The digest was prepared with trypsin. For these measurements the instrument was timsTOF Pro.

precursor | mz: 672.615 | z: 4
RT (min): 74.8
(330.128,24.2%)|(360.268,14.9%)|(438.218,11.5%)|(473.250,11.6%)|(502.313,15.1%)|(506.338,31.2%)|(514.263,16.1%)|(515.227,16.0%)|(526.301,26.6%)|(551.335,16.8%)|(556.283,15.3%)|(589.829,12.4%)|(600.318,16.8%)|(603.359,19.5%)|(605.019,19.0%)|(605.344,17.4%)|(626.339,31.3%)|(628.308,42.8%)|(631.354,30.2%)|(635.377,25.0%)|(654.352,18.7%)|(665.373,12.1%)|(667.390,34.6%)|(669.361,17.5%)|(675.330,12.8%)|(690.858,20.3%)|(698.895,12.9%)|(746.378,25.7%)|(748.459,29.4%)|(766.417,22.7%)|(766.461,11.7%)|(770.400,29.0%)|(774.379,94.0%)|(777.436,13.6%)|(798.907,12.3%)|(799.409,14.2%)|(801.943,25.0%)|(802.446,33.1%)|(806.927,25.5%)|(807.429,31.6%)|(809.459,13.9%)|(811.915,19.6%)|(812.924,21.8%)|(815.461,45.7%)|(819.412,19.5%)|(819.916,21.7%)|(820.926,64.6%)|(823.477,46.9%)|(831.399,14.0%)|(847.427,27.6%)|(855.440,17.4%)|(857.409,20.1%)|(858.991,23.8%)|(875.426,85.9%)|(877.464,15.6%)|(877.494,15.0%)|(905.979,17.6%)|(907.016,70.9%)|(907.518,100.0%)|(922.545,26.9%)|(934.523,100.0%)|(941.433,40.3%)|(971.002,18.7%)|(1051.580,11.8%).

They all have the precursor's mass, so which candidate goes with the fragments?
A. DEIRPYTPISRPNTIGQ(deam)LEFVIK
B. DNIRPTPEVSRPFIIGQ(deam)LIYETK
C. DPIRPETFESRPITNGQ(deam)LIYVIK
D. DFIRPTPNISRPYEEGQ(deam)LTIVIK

Answer: A (DEIRPYTPISRPNTIGQ(deam)LEFVIK).

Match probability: 99%
Peak labels: y(16)++ iso1 at 907.52; y(8) at 934.52; b(6) at 774.38; b(7) at 875.43; y(16)++ at 907.02; b(14)++ at 820.93; y(14)++ iso1 at 802.45; y(4) at 506.34; y(6) at 748.46; b(13)++ at 770.40; a(7) at 847.43; y(5) at 635.38; y(14)++ at 801.94; b(7)-H2O at 857.41; b(14)-H2O++ at 811.92; y(16)+++ at 605.02; b(16)++ at 905.98; b(4) at 514.26; b(15)++ at 877.46; y(7) at 877.49; y(20)+++ at 777.44; internal PISRPN at 665.37; b(7)++ at 438.22